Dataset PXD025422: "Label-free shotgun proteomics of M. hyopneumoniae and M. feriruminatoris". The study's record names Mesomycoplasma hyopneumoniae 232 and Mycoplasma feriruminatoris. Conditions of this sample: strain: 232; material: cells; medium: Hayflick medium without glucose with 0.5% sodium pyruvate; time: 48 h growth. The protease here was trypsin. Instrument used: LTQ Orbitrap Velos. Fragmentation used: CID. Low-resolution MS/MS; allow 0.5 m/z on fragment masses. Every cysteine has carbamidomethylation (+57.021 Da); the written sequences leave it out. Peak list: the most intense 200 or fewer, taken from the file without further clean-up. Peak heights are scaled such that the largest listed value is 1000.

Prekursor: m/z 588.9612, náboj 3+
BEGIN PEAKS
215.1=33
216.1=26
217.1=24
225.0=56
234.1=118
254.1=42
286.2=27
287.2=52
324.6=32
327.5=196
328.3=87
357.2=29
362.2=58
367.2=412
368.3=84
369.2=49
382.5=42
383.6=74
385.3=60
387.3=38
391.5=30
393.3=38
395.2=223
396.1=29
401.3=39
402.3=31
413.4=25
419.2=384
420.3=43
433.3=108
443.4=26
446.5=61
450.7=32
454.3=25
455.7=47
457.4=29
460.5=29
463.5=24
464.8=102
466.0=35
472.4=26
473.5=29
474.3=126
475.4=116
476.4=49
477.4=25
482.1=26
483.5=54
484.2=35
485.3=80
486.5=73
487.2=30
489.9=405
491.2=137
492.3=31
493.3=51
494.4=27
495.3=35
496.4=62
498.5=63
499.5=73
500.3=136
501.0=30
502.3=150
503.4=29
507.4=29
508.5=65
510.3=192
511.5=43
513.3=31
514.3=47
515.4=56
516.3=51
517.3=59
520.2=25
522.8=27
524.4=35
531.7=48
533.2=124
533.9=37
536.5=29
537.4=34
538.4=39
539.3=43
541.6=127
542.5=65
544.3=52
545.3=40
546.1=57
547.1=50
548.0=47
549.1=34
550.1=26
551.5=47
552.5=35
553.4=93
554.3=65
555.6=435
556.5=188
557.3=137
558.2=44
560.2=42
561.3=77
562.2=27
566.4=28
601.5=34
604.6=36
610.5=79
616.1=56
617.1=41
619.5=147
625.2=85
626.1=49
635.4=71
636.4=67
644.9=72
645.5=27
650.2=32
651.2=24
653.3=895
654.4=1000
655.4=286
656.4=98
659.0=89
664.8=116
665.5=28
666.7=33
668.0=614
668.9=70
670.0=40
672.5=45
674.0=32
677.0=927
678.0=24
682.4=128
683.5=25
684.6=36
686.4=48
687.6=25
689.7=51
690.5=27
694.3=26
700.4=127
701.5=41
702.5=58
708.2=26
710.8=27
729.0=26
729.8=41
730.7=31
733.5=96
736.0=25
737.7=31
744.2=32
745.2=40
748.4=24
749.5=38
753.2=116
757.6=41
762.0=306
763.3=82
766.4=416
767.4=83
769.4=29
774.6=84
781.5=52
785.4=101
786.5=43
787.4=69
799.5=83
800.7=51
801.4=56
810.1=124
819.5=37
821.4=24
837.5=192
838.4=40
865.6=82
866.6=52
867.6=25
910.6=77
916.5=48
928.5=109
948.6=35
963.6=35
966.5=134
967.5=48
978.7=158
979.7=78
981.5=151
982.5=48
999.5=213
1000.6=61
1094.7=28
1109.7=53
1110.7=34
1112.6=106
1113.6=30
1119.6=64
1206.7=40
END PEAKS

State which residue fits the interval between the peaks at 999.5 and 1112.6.
The difference is 113.1, which corresponds to leucine or isoleucine (L/I), residue mass 113.1.

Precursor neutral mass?
Taking the proton mass 1.00728 off the m/z and then multiplying by 3 gives 1763.862 Da.

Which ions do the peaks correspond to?
- y2 +SK, 234.1
- y3 +Q, 362.2
- y4 +G, 419.2
- y6 +SM[+15.9949], 653.3
- y7 +L, 766.4
- y8 +A, 837.5
- y9 +E, 966.5
- y10(2+) +V, 533.2
- y12(2+) +AT, 619.5
- y13(2+) +D, 677.0
- y14(2+) +I, 733.5
- y15(2+) +G, 762.0
- b4, 413.4
- b7 +DAT, 700.4
- b8 +V, 799.5
- b9 +E, 928.5
- b9(2+), 464.8
- b10 +A, 999.5
- b11 +L, 1112.6
- b16(2+), 810.1
- y13-18(2+), 668.0
- b5-18, 510.3
- b7-18, 682.4
- b10-18, 981.5
- b10(2+) or a5, 500.3
- y4+i, 420.3
- b5-18+i, 511.5
- b7-18+i, 683.5
- b7+i, 701.5
- y7+i, 767.4
- y8+i, 838.4
- y9+i, 967.5
- b10-18+i, 982.5
- b10+i, 1000.6
- b11+i, 1113.6

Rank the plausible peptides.
ELGIDATVEALSM[+15.9949]GQSK 99%